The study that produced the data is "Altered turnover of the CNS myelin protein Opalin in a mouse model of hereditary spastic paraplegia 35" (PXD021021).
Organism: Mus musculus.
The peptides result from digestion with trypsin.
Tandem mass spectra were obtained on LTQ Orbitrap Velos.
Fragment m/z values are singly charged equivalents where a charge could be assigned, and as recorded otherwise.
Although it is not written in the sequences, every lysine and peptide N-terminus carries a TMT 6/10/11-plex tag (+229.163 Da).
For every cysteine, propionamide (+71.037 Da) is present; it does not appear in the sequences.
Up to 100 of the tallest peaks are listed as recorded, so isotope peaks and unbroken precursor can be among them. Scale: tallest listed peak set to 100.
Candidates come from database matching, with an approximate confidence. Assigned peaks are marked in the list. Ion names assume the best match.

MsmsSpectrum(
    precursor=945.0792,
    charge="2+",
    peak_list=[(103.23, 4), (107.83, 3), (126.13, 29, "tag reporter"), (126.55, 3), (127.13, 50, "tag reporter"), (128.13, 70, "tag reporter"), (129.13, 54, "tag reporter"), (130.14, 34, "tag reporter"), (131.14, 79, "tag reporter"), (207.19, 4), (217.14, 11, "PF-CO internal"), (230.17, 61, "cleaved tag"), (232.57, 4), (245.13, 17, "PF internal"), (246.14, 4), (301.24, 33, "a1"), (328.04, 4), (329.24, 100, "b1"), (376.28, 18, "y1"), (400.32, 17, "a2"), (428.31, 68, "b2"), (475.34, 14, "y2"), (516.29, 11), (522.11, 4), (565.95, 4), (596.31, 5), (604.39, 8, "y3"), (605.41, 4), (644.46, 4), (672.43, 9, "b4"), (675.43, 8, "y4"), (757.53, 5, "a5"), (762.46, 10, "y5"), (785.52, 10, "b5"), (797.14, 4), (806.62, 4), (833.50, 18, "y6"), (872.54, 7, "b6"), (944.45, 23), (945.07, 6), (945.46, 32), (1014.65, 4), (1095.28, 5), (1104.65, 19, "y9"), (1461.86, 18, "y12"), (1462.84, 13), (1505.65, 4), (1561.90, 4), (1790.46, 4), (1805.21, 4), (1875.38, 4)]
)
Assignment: VVPFISAIASAEVK (99%)
Modified residues: only the fixed ones | Formula: C83[13C]8H151N17[15N]2O23 | Precursor error: -0.0 ppm | Explained intensity: 82% | Bonds covered: 11 of 13 | Protein match: Ras GTPase-activating protein 3 (Rasa3, Q60790) | Precursor neutral mass: 1888.144 Da | Order not shown by the fragments: P3-F4, A7-I8